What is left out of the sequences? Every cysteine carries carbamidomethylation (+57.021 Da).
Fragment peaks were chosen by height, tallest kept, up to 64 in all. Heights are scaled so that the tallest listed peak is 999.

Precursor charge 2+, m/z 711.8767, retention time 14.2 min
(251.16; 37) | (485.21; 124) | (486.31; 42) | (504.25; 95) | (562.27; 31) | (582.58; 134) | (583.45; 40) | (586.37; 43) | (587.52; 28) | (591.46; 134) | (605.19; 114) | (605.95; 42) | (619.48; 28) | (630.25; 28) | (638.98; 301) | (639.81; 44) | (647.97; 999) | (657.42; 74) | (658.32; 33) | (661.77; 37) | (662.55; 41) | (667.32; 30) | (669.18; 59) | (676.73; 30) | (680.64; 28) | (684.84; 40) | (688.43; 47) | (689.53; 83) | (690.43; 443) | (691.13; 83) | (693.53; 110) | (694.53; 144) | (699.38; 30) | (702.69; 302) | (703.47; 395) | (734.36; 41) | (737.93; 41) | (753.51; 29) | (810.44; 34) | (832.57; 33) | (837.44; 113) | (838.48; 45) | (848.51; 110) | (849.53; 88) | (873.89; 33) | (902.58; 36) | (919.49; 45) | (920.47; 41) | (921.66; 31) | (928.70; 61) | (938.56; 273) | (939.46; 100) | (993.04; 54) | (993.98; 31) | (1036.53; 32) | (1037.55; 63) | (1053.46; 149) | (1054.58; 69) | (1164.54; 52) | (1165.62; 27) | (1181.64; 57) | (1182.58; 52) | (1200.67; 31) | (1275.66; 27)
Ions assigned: 485.21 (b4) | 504.25 (y4) | 586.37 (b5) | 591.46 (y9^2+) | 638.98 (b10^2+ or y10-H2O^2+) | 647.97 (y10^2+) | 690.43 (y5) | 702.69 (parent-H2O^2+) | 837.44 (y6) | 838.48 (y6 isotope) | 919.49 (b7) | 938.56 (y7) | 939.46 (y7 isotope) | 1036.53 (y8-NH3) | 1053.46 (y8) | 1054.58 (y8 isotope) | 1164.54 (y9-NH3) | 1165.62 (y9-NH3 isotope) | 1181.64 (y9) | 1182.58 (y9 isotope)
Match: KLQDTFWSNRK [99%]
Mods: none; Chemical formula: C64H99N19O18; Error: -1.9 ppm; Bond coverage: 7 of 10; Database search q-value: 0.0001; Neutral mass: 1421.739 Da

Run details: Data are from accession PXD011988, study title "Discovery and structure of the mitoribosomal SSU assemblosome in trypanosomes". The sample material stems from Trypanosoma brucei brucei TREU927. The sample: strain: TREU927; material: affinity-purified mitoribosomal small subunit assembly intermediate. Peptides were generated by digestion with trypsin. The data come from LTQ Orbitrap Elite. Fragments were measured at unit resolution, so match them within 0.5 m/z.